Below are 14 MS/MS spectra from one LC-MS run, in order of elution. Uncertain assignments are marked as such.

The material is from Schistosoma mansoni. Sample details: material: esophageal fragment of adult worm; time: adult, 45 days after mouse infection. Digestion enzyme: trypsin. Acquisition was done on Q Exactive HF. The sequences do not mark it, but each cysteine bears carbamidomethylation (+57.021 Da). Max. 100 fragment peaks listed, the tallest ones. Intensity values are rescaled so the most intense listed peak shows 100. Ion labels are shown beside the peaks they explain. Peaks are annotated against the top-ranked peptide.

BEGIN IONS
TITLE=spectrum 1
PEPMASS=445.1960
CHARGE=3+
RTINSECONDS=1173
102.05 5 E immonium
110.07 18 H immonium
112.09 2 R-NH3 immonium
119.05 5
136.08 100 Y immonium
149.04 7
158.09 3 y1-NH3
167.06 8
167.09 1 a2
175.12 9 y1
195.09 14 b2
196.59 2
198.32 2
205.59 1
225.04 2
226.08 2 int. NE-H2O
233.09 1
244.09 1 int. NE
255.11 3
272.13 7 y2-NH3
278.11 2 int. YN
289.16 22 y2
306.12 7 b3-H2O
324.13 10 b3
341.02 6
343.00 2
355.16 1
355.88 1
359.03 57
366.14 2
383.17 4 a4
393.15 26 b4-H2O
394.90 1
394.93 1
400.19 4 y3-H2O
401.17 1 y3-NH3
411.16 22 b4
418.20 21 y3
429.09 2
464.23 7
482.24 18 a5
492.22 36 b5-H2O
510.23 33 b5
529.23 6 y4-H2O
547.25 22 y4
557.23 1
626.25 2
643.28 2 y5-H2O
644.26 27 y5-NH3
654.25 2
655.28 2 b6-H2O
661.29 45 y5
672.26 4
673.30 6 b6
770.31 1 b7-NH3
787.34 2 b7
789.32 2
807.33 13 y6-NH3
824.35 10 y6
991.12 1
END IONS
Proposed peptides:
* HGESVYNEENR, 0.99
Mods: none
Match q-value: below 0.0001
Protein's organism: Schistosoma mansoni

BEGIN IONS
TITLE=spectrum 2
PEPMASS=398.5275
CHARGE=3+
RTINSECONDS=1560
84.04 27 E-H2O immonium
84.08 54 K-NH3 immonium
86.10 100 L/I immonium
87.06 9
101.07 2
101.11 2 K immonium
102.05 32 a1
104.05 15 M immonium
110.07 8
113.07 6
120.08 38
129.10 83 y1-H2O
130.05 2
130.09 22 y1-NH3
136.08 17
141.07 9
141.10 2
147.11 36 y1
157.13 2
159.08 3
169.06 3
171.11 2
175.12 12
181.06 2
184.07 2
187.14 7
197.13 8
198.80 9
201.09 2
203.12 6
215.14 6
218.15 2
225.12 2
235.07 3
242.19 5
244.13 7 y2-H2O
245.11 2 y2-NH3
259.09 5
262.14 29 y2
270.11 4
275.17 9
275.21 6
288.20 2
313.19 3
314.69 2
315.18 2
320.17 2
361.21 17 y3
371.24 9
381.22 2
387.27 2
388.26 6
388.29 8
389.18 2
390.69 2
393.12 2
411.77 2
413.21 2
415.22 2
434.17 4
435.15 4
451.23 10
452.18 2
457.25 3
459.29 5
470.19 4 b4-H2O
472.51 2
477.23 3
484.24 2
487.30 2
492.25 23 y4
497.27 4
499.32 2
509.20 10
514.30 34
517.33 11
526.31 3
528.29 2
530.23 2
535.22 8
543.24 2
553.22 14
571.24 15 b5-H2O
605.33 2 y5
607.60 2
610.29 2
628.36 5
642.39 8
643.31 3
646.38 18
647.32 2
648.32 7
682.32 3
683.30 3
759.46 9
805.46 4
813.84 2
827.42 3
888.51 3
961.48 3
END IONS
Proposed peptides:
* EDDKTIMVDK, 0.99
Mods: none
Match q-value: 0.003
Probable co-eluting peptide: M(ox)SAEIEELKK, 3+, precursor 398.54. Ions: b2 (235.07), y2 (275.21), y3 (388.29), b4 (435.15), y4 (517.33), y5 (646.38), y6 (759.46), y7 (888.51)

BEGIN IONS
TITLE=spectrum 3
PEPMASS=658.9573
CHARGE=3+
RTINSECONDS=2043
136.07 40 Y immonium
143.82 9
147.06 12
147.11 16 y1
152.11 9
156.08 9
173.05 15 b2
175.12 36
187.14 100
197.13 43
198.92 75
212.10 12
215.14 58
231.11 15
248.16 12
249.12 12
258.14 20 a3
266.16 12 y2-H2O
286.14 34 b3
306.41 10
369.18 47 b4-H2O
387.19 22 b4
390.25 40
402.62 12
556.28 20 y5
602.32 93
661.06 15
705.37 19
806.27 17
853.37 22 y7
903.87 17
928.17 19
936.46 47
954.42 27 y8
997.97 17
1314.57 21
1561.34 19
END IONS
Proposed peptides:
* DGLTLEDYNTHCSANHK, 0.90
Mods: only the fixed ones
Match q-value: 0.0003
Protein's organism: Schistosoma mansoni

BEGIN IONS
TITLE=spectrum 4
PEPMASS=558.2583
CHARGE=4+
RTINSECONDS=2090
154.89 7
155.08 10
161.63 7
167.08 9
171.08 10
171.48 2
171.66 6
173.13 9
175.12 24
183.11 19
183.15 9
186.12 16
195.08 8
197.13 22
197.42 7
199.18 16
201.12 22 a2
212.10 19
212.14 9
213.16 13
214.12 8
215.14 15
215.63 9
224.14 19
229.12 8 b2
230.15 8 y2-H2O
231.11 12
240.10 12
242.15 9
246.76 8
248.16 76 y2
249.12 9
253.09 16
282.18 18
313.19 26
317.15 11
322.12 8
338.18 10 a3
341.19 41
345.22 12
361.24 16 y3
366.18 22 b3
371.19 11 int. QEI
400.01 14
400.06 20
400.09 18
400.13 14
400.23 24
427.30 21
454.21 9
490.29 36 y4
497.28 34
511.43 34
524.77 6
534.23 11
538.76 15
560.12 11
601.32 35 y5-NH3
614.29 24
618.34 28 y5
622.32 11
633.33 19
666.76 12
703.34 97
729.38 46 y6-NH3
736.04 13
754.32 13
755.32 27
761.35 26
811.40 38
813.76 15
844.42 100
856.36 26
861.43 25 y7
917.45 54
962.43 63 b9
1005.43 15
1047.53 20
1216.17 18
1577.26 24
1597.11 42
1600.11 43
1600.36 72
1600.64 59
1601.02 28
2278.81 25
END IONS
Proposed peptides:
* LDHSIHDSGLM(ox)M(ox)DQQEITK, 0.99
Mods: oxidation on M11 and oxidation on M12
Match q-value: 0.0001

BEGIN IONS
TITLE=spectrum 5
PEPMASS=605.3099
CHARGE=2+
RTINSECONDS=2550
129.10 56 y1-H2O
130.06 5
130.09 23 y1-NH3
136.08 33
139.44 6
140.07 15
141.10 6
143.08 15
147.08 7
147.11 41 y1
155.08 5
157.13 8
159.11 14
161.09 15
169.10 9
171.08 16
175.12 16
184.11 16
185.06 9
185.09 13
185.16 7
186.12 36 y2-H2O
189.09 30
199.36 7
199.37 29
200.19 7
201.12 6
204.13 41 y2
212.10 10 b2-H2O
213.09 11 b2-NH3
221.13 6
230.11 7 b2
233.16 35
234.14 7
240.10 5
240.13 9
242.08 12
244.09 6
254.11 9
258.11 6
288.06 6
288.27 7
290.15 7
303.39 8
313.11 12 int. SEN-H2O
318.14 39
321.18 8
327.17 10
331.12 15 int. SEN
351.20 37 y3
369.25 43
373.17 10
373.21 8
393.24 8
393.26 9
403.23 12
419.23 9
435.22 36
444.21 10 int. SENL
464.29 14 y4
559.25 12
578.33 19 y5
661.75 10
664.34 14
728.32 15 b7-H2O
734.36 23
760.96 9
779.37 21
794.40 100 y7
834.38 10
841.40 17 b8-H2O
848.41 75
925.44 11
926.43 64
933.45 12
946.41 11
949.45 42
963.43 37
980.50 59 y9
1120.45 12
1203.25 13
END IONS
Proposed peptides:
* QTSVSENLFGK, 0.99
Mods: none
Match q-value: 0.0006
Protein's organism: Schistosoma mansoni
Probable co-eluting peptide: STFSTAGSLDNEGLNSSK, 3+, precursor 605.62. Ions: b2 (189.09), y2 (234.14), y3 (321.18), y4 (435.22), y7 (734.36), y8 (848.41), y9 (963.43)

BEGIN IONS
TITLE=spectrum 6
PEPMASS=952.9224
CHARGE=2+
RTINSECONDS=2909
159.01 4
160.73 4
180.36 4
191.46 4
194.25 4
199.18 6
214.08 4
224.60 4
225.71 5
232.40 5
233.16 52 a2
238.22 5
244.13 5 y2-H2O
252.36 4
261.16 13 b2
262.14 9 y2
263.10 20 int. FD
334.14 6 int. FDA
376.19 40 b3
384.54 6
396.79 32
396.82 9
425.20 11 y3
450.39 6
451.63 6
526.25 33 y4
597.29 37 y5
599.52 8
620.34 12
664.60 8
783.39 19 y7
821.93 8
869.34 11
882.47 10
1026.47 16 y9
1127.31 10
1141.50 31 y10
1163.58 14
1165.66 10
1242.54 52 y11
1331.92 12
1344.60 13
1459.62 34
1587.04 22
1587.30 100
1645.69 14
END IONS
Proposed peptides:
* IFDADTTDDQSVATYDK, 0.99
Mods: none
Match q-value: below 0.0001

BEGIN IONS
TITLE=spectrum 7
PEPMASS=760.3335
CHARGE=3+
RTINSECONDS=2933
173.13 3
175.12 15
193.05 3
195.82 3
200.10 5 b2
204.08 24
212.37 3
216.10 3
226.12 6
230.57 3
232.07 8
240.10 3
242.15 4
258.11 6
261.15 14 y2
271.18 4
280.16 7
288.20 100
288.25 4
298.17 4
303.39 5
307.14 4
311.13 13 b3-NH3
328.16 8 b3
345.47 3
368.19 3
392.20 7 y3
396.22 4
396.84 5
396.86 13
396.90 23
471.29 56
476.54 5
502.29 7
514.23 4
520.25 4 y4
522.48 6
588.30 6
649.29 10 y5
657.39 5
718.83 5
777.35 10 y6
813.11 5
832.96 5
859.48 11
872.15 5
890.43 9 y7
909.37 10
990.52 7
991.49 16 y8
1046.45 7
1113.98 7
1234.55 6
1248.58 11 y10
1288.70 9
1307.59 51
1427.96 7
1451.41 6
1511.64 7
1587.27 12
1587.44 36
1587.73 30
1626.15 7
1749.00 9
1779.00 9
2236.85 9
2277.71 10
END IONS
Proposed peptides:
* QAQIDCDEAQETLQEQMNK, 0.90
Mods: only the fixed ones
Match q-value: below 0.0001

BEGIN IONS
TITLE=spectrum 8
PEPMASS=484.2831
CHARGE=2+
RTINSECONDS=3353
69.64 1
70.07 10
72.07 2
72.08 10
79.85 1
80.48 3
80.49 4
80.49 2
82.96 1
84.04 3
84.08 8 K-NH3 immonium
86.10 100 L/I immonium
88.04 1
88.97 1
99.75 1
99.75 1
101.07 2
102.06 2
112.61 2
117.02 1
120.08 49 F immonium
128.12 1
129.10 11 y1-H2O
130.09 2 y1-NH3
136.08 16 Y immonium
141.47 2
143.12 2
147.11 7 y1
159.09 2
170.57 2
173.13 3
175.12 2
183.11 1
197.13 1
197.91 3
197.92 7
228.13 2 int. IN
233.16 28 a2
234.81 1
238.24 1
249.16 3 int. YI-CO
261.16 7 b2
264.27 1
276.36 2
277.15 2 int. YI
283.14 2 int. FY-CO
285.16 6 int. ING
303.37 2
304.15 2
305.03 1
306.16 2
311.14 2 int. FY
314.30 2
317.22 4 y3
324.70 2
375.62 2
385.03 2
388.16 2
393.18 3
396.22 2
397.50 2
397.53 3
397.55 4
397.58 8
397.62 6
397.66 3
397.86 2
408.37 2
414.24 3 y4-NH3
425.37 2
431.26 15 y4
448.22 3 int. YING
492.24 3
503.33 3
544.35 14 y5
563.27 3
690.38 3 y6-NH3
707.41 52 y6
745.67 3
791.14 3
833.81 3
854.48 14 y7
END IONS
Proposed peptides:
* LFYINGLK, 0.99
Mods: none
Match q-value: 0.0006
Protein's organism: Schistosoma mansoni

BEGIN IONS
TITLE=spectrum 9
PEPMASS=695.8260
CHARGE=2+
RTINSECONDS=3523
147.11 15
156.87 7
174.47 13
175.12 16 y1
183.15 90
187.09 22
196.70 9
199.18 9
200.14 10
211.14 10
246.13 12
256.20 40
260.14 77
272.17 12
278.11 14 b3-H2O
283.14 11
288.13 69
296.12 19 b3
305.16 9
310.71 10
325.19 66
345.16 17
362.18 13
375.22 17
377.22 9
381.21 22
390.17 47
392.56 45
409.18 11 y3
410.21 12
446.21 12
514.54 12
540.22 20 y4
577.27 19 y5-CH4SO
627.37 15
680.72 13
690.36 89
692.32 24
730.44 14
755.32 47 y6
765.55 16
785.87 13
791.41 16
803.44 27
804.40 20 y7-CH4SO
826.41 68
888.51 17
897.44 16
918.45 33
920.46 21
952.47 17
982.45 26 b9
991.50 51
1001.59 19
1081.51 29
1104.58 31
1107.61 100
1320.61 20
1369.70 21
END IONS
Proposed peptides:
* (pyro)-QSPINLNTMSM(ox)R, 0.80
* (pyro)-QSPINLNTM(ox)SMR, 0.05
Protein's organism: Schistosoma mansoni
Probable co-eluting peptide: HELPVNLVGASAAPAYNYAK, 3+, precursor 695.70. Ions: y1 (147.11), y3 (381.21), b6 (690.36), b7 (803.44), y7 (826.41), y8 (897.44)

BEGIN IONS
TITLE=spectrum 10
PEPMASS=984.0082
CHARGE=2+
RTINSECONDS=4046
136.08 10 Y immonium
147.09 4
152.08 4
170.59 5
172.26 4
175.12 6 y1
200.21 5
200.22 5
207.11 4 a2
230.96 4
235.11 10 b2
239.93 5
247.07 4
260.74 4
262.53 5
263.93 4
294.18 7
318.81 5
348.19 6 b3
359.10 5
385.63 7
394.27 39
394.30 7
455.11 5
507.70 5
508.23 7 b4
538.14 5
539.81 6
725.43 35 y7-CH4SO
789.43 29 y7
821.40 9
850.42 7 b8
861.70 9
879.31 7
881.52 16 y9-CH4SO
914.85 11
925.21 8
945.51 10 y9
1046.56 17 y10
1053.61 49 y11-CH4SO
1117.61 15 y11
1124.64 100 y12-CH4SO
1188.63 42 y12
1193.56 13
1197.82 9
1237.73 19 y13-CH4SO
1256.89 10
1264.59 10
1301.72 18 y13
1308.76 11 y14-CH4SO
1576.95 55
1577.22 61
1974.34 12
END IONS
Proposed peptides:
* YAICSAIAATGVPSLVM(ox)AR, 0.99
Mods: oxidation on M17
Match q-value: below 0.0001

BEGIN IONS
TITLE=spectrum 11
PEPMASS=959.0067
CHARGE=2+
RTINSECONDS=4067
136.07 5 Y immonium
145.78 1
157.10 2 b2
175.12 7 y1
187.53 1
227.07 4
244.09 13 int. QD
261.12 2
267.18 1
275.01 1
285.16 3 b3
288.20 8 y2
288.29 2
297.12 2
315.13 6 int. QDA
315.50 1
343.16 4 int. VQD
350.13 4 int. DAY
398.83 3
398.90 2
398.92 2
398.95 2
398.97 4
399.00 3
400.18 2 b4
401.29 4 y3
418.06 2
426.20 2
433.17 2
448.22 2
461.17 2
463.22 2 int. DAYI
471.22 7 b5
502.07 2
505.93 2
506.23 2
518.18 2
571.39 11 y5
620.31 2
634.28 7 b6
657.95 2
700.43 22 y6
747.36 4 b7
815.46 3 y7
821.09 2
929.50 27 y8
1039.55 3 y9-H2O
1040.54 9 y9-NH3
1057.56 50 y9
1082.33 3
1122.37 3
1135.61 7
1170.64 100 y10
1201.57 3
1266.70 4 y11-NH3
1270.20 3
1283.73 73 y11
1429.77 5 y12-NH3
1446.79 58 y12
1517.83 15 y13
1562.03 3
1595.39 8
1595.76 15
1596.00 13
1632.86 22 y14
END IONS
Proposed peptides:
* GVQDAYILQNDEGLILR, 0.99
Mods: none
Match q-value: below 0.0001

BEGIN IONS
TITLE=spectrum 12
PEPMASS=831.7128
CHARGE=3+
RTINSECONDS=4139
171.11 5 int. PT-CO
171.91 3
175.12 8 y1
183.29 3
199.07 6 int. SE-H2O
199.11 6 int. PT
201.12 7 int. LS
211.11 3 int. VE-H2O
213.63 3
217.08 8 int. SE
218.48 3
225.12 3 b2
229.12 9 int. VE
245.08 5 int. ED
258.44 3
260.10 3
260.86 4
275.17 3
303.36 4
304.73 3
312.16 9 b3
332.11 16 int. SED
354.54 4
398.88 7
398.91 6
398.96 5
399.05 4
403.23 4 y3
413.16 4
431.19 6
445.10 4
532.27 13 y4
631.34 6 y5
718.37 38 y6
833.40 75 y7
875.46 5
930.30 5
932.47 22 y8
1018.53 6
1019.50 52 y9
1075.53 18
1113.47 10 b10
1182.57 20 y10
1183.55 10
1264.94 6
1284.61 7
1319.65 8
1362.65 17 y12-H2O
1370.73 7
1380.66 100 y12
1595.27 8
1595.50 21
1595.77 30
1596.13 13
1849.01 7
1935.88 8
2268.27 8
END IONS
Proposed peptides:
* (pyro)-QLSEDESNNLPTYSVDSVEVER, 0.99
Mods: cyclisation to pyroglutamate on the N-terminus
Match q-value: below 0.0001
Protein's organism: Schistosoma mansoni

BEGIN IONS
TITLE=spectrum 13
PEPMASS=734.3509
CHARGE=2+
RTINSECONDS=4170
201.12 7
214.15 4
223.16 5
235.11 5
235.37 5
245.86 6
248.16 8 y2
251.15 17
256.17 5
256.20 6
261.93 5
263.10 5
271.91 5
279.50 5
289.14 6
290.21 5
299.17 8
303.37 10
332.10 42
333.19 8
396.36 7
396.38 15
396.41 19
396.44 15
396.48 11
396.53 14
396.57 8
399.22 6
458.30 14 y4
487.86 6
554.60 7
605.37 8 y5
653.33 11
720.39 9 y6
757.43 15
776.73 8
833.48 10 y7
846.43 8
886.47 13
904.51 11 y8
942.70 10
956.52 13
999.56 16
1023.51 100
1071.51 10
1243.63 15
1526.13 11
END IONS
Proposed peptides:
* GDFDEALDFPLTK, 0.90
Mods: none
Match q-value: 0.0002

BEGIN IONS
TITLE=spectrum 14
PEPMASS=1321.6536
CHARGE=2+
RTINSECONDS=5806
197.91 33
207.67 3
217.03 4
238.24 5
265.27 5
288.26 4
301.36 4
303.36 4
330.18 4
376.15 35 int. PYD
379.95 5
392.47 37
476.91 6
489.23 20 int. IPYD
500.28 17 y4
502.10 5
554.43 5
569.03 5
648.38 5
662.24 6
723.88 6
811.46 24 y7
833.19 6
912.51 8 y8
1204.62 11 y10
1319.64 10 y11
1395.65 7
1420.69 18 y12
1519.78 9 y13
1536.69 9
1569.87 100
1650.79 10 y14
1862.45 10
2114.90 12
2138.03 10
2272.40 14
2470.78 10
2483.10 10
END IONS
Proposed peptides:
* QVYIPYDLMVTDYETPITPEVR, 0.90
Mods: none
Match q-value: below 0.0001